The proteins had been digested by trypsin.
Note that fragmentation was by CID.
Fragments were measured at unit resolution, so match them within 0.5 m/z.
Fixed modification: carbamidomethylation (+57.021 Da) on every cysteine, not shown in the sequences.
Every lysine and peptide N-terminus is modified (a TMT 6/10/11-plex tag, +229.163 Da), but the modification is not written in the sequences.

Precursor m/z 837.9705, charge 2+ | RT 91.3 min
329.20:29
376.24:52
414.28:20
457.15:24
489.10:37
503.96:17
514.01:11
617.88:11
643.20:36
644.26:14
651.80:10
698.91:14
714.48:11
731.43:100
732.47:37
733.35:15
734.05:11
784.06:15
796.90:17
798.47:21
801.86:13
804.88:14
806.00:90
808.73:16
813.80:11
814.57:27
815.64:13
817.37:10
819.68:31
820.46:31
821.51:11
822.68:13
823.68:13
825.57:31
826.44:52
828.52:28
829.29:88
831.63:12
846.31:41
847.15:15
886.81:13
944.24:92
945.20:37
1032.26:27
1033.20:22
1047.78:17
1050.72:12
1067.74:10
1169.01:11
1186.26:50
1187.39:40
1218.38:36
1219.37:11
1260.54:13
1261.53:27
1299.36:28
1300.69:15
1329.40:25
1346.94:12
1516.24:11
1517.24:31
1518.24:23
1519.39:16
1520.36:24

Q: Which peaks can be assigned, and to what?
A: {"329.20": "b1", "376.24": "y1", "457.15": "b2", "489.10": "y2", "514.01": "b3", "643.20": "b4", "644.26": "b4 M+1", "731.43": "y4", "732.47": "y4 M+1", "846.31": "y5", "847.15": "y5 M+1", "944.24": "b7", "945.20": "b7 M+1", "1032.26": "y7", "1033.20": "y7 M+1", "1186.26": "b9", "1187.39": "b9 M+1", "1218.38": "y9", "1219.37": "y9 M+1", "1299.36": "b10", "1329.40": "y10-NH3"}

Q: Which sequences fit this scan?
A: VQGEADDLEIK [0.99]

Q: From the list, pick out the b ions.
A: b1, b2, b3, b4, b7, b9 and b10.

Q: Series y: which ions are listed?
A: y1, y2, y4, y5, y7 and y9.

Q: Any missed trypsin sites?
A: Zero missed sites.